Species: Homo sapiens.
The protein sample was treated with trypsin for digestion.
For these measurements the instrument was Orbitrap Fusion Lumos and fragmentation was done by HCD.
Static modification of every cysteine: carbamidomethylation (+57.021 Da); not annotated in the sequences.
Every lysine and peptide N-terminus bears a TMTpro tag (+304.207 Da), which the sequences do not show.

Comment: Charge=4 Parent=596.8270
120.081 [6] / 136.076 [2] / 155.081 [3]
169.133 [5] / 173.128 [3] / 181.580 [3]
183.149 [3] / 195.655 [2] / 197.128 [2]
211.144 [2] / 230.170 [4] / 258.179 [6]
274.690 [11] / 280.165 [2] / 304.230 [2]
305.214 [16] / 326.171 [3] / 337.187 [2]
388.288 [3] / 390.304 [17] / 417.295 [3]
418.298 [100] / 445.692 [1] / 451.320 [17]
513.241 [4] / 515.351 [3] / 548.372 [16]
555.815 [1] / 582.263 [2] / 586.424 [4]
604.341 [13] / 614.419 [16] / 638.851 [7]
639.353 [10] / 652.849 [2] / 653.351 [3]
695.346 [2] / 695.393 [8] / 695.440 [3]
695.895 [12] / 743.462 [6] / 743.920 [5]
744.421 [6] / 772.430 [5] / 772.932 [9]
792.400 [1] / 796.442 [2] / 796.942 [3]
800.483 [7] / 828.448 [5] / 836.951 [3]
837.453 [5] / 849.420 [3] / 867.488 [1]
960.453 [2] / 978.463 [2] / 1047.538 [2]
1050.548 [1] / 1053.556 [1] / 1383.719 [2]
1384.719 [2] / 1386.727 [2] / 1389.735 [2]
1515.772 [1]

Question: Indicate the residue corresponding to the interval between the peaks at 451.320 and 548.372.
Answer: Taking the difference yields 97.052, in agreement with proline (P), residue mass 97.053.

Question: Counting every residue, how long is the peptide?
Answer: It contains 16 residues.

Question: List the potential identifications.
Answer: IPVEGPLS[Phospho]PSRGDFPK
Certainty: 99%

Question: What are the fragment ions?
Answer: {"451.320": "y1", "548.372": "y2", "274.690": "y2++", "695.440": "y3", "867.488": "y5", "555.815": "y7++", "604.341": "y8++", "418.298": "b1", "515.351": "b2", "614.419": "b3", "743.462": "b4", "800.483": "b5", "638.851": "y9-H3PO4++", "695.393": "y10-H3PO4++", "743.920": "y11-H3PO4++", "772.430": "y12-H3PO4++", "836.951": "y13-H3PO4++", "796.442": "b13-H3PO4++", "390.304": "a1", "586.424": "a3", "155.081": "internal-GP", "169.133": "internal-PV-CO", "183.149": "internal-PL-CO", "197.128": "internal-PV", "211.144": "internal-PL", "326.171": "internal-PVE", "513.241": "internal-PSRGD", "120.081": "imm F", "305.214": "intact tag", "639.353": "y9-H3PO4++ M+1", "695.895": "y10-H3PO4++ M+1", "744.421": "y11-H3PO4++ M+1", "772.932": "y12-H3PO4++ M+1", "837.453": "y13-H3PO4++ M+1"}

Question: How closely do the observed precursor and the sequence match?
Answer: The m/z calculates to 596.8272, so the error is -0.4 ppm.

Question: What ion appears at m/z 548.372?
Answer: The peak at m/z 548.372 is the ion y2, which here means the last 2 residues (PK), charge 1+.

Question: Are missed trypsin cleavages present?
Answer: The chain stayed uncut after R11, which makes 1.

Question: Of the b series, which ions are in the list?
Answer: b1, b2, b3, b4 and b5.